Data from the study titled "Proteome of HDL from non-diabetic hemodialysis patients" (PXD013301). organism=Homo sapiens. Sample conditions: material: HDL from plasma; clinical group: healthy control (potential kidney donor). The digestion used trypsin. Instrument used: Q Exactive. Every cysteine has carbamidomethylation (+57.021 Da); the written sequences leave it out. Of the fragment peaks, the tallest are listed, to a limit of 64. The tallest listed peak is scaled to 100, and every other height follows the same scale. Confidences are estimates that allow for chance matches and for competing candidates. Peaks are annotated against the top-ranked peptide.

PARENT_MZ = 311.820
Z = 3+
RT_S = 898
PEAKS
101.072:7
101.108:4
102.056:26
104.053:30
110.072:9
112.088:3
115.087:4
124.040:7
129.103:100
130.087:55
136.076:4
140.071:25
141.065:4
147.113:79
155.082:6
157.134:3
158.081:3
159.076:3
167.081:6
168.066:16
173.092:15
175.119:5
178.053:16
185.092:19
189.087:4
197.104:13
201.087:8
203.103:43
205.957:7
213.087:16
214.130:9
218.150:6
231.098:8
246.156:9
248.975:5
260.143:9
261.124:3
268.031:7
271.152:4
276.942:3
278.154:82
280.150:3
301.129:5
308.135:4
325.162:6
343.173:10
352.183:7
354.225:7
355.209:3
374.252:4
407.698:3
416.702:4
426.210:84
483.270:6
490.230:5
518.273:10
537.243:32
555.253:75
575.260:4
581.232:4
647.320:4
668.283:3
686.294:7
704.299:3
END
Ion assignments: immonium K at 101.11 | immonium E at 102.06 | immonium M at 104.05 | immonium R-NH3 at 112.09 | y1-H2O at 129.10 | y1-NH3 at 130.09 | y1 at 147.11 | a2 at 203.10 | b2-H2O at 213.09 | int. GR at 214.13 | b2 at 231.10 | y2-H2O at 260.14 | y2-NH3 at 261.12 | y2 at 278.15 | y6-H2O^2+ at 343.17 | y6^2+ at 352.18 | y7-H2O^2+ at 407.70 | y7^2+ at 416.70 | b4-H2O at 426.21 | y4 at 490.23
Candidate sequences:
* TEGRPDMK (99%)
Modified residues: none | Formula: C37H64N12O14S | Protein: Apolipoprotein M (APOM, O95445) | Precursor neutral mass: 932.438 Da